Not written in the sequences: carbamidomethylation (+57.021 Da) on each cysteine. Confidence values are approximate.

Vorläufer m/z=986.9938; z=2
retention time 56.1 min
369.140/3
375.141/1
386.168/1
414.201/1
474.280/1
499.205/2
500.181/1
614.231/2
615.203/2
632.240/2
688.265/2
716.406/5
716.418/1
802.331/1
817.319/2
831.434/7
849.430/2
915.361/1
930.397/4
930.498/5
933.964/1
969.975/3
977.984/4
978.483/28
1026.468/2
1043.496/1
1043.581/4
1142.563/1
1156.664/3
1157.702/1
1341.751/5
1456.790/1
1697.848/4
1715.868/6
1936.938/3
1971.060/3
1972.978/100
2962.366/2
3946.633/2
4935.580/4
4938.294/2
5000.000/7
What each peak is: 474.280 = y4, 716.406 = y6 +LE, 831.434 = y7 +D, 930.498 = y8 +V, 1043.581 = y9 +L, 1156.664 = y10 +L, 1341.751 = y12 +GQ, 1456.790 = y13 +D, 1715.868 = y15 +QM, 386.168 = b3 +QEQ, 632.240 = b5 +MD, 817.319 = b7 +GQ, 930.397 = b8 +L, 1043.496 = b9 +L, 1142.563 = b10 +V, 1697.848 = y15-H2O, 849.430 = y15-H2O 2+, 369.140 = b3-NH3, 499.205 = b4-H2O, 500.181 = b4-NH3, 614.231 = b5-H2O, 615.203 = b5-NH3, 1026.468 = b9-NH3, 977.984 = parent-H2O 2+, 978.483 = parent-NH3 2+, 1972.978 = parent, 414.201 = internal DGQL
Likeliest peptide: QEQMDGQLLVDLENGKR 0.99
Mods: none
Calculated monoisotopic mass: 1971.9684 Da
Precursor mass error: +2.4 ppm
Bonds covered: 10 of 16
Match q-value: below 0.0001
Precursor neutral mass: 1971.973 Da
Residues the ladder does not order: Q1-E2, G6-Q7, L12-E13, N14-R17

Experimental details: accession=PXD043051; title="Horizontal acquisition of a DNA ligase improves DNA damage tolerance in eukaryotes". Source species: Adineta vaga. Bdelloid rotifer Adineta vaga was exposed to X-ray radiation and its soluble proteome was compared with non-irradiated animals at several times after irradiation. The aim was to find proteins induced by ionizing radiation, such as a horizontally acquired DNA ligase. The digestion used trypsin. Data acquired on timsTOF Pro.